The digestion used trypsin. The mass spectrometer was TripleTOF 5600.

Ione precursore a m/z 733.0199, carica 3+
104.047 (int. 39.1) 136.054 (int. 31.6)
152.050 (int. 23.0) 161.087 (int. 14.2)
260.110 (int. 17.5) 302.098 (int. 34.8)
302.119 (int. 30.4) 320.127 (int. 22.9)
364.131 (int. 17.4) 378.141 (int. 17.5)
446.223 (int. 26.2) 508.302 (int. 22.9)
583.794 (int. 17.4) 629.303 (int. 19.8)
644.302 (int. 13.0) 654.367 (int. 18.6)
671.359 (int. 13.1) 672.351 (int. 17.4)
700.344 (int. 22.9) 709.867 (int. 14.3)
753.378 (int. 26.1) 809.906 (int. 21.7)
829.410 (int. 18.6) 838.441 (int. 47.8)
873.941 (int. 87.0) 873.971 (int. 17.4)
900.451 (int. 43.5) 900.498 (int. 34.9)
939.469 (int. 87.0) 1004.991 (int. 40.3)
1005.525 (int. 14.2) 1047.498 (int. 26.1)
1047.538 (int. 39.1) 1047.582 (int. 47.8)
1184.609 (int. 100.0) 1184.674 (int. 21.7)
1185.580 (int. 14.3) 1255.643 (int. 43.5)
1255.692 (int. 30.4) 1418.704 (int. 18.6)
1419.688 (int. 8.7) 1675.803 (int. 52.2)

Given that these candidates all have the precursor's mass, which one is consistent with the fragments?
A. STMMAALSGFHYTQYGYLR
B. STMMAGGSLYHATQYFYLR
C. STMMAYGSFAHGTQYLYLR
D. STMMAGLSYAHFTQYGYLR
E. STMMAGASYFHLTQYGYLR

Answer: D

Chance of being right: 99%
Fragment assignments:
MAG internal: 260.110
b3-H2O: 302.119
b3: 320.127
y4: 508.302
y9-H2O++: 583.794
y5: 671.359
y11++: 709.867
y12++: 753.378
y13++: 809.906
y14-H2O++: 829.410
y14++: 838.441
y15++: 873.941
y7: 900.451
y16++: 939.469
y17++: 1004.991
y8: 1047.538
y9: 1184.609
y10: 1255.643
y11: 1418.704
y14: 1675.803